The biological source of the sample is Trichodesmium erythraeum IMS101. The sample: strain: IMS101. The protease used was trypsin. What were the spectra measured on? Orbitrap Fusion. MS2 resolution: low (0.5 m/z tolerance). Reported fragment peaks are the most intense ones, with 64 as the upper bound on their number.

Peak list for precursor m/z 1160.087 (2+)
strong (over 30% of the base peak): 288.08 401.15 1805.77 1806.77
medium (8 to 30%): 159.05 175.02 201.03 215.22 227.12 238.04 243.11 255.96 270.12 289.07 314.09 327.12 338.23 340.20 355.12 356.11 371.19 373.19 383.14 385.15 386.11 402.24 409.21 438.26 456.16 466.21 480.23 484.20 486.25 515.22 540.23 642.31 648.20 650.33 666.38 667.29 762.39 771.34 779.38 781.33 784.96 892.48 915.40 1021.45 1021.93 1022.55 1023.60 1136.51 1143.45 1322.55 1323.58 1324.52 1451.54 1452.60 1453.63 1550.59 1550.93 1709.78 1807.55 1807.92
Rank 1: SAELLPSAVEWDELIWAAYR (almost certain, 99%)
Explained intensity: 55%
Cleavages seen: 15 of 19
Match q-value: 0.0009
Source protein: Phycobilisome linker polypeptide (Tery_3909, Q10XT2)
Residues: 32-51
Organism: Trichodesmium erythraeum
Observed mass: 2318.159 Da
Termini: one end was not made by the enzyme
Annotated peaks:
  175.02 y1
  338.23 y2
  409.21 y3
  480.23 y4
  666.38 y5
  779.38 y6
  892.48 y7
  1021.45 y8
  1136.51 y9
  1322.55 y10
  1451.54 y11
  1550.59 y12
  1805.77 y15
  288.08 b3
  401.15 b4
  648.20 y5-H2O
  762.39 y6-NH3
  270.12 b3-H2O
  383.14 b4-H2O
  373.19 a4
  486.25 a5
  402.24 b4 13C
  667.29 y5 13C
  1323.58 y10 13C
  1452.60 y11 13C
  1806.77 y15 13C